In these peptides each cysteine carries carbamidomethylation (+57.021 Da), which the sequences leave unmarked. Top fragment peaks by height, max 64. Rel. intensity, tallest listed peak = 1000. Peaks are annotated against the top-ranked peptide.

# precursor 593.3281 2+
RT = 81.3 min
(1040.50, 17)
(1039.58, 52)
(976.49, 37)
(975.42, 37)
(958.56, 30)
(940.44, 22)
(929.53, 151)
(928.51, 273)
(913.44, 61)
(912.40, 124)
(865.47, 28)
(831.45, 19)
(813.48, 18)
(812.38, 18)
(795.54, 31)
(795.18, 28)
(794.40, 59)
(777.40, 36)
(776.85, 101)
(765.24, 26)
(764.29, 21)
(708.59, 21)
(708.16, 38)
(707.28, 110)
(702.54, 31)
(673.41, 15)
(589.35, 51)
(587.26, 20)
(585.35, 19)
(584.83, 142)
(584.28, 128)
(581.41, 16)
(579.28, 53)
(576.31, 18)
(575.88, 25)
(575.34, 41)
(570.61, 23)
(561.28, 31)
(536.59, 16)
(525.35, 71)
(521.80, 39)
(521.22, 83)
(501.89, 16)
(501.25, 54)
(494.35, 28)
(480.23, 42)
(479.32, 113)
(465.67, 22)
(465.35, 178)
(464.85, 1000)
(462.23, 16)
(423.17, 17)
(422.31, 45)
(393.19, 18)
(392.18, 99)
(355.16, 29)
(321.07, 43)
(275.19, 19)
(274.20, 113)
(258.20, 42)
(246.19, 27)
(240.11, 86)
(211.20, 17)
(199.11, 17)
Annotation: 464.85 y8++, 928.51 y8, 929.53 y8 isotope, 584.28 prec-H2O++, 240.11 b3-H2O, 521.22 y9++, 579.28 b6-H2O, 1039.58 b10, 589.35 y5, 258.20 b3, 702.54 y6, 355.16 b4, 246.19 y2, 940.44 b9, 1040.50 b10 isotope
Best hit: GSLPEIPM[Oxidation]VVK
Certainty: 99%
Mods: oxidation on M8
Formula: C53H92N12O16S
Mass error: -4.9 ppm
Explained intensity: 48%
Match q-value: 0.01
Species: Prymnesium parvum
Stretches of unproven order: G1-S2, P7-V9

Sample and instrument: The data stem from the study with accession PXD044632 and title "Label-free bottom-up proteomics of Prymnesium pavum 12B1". The sample was obtained from Prymnesium parvum. Sample conditions: strain: 12B1; material: lyophilized cell pellet; extract: tryptic peptides (urea/SDS lysate). Digest: trypsin. Instrument: Orbitrap Fusion, CID. Fragment tolerance: 0.5 m/z.